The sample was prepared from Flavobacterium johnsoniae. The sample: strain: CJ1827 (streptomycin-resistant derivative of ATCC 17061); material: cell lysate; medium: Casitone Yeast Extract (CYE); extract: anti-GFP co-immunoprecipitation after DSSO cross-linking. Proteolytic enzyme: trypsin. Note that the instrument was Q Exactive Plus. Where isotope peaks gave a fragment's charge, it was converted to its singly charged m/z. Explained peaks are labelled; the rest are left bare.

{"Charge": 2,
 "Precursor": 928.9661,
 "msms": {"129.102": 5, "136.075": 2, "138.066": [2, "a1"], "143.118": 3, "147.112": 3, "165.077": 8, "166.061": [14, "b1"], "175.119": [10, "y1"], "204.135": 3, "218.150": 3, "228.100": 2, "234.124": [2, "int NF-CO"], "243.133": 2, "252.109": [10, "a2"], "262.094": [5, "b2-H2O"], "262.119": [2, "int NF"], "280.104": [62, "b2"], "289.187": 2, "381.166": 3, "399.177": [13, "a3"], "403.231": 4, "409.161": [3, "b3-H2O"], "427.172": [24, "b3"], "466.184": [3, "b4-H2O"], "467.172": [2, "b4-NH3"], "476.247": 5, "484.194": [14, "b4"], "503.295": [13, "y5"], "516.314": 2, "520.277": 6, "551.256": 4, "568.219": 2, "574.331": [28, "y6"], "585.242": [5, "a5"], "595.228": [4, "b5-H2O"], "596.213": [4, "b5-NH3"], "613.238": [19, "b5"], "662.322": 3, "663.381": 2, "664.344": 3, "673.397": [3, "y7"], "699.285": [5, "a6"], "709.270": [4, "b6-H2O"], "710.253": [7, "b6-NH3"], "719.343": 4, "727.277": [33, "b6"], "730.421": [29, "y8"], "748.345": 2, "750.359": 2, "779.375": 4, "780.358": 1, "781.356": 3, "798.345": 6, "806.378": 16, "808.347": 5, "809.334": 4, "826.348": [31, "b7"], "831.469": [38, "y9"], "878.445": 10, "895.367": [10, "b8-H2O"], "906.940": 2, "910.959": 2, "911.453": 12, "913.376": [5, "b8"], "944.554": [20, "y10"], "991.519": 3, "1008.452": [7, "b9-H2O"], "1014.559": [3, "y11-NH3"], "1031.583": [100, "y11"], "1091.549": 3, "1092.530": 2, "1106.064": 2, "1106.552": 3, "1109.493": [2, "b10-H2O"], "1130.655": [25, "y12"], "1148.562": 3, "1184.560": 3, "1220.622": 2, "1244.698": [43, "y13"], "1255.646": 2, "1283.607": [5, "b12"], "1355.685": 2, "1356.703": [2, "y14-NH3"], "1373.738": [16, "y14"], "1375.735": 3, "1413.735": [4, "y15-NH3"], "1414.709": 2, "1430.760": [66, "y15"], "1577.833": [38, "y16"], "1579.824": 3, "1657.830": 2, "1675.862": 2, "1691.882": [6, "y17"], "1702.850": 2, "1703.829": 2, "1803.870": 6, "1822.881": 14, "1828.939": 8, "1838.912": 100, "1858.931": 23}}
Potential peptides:
* (+27.99)-HNFGENVSLTGVAGGTIR, probable
Mods: formylation on the N-terminus
Formula: C79H125N25O27
Monoisotopic mass: 1855.9177 Da
Precursor error: -0.0 ppm
Cleavages seen: 14 of 17
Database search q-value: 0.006
Source protein: SusC-like TonB-dependent receptor (Fjoh_0403, A5FMY7)
Position in protein: 574-591
Residues whose order the peaks leave open: G14-I17